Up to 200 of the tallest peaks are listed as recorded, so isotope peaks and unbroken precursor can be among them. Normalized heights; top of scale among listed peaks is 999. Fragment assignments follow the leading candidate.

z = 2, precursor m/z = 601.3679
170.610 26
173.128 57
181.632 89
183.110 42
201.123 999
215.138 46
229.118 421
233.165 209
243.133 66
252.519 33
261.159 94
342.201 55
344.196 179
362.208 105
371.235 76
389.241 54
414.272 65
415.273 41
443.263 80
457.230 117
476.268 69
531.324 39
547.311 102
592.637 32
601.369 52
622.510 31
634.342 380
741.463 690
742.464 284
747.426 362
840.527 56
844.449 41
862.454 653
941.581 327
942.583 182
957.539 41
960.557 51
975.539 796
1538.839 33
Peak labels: 741.463 [y(7)], 941.581 [y(9)], 742.464 [y(7) iso1], 233.165 [a(2)], 942.583 [y(9) iso1], 344.196 [b(3)-H2O], 362.208 [b(3)], 261.159 [b(2)], 443.263 [b(4)-H2O], 371.235 [y(7)²⁺], 840.527 [y(8)], 601.369 [parent²⁺], 531.324 [y(5)]
Potential peptides:
1) FITVPLVVASR: 0.90
Theoretical neutral mass: 1200.7230 Da
Mass error: -1.5 ppm
Explained intensity: 34%
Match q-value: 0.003
Protein: Uncharacterized protein YHR202W (YHR202W, P38887)
Protein positions: 448-458
Species: Saccharomyces cerevisiae
Observed mass: 1200.721 Da
Residues whose order the peaks leave open: F1-I2, P5-L6, V7-R11
Likely also present: DILDISASLEK/2 at m/z 602.33, with 229.118 [b(2)], 342.201 [b(3)], 389.241 [y(3)], 457.230 [b(4)], 547.311 [y(5)], 634.342 [y(6)], 747.426 [y(7)], 862.454 [y(8)], 975.539 [y(9)]

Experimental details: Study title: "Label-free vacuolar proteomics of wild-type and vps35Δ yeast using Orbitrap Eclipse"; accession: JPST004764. Taxonomy: Saccharomyces cerevisiae. Proteins were proteolysed with trypsin. Fragmentation by HCD; spectra measured on Orbitrap Eclipse.